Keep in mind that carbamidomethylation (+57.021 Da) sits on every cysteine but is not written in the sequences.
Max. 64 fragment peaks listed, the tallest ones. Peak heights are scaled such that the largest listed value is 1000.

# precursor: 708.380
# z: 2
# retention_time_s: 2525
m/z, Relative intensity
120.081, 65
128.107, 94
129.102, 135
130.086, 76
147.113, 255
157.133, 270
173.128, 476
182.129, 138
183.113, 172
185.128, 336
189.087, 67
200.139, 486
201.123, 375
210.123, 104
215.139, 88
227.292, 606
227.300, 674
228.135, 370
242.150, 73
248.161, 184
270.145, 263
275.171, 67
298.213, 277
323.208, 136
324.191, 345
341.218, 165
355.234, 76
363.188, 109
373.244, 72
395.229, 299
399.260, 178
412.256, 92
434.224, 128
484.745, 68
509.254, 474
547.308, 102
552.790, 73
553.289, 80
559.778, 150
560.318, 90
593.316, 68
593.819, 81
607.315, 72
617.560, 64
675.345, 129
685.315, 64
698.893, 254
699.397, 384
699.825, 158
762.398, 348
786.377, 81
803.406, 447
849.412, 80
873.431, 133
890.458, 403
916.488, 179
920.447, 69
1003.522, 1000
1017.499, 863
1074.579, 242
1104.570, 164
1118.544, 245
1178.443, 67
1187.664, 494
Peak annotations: {"129.102": "y1-H2O", "130.086": "y1-NH3", "147.113": "y1", "157.133": "a2", "185.128": "b2", "270.145": "int. TPA", "298.213": "b3", "399.260": "b4", "509.254": "y9++", "559.778": "y10++", "607.315": "y11-H2O++", "849.412": "y7", "920.447": "y8", "1017.499": "y9", "1118.544": "y10"}
Rank 1: ALLTPAEQTGTWK
Est. probability: 98%
Next best: nothing close
PTMs: none | Elemental formula: C64H102N16O20 | Monoisotopic mass: 1414.7456 Da | Bonds covered: 6 of 12 | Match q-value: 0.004 | Species: Homo sapiens | Observed mass: 1414.745 Da | Termini: one end was not made by the enzyme | Order taken from the database: A1-L2, E7-W12

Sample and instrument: The sample was sourced from Homo sapiens. The protease used was trypsin. The instrument in this experiment was Orbitrap Exploris 480; ions were fragmented by HCD.